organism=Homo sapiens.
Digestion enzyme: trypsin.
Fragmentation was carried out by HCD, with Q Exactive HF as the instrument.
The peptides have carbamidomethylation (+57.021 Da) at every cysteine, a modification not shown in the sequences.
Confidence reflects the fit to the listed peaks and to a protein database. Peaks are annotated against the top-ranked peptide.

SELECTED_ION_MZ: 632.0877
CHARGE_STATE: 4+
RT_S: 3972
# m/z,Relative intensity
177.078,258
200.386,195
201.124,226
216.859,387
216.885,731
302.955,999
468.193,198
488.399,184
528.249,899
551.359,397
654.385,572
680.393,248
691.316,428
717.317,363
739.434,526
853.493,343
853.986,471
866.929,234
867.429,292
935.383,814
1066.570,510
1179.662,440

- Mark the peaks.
  551.359 [y(4)+]; 680.393 [y(5)+ +E]; 1066.570 [y(9)+]; 1179.662 [y(10)+ +L]; 654.385 [y(11)++ +K]; 739.434 [y(13)++ +AV]; 853.493 [y(15)++ +DI]; 528.249 [b(4)+]; 691.316 [b(5)+ +Y]; 935.383 [b(7)+ +ED]; 468.193 [b(7)++]; 866.929 [b(15)++]; 867.429 [b(15)++ iso1]

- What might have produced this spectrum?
  NRQEYEDIAVKLGTDLEYLKK (very strong, 99%)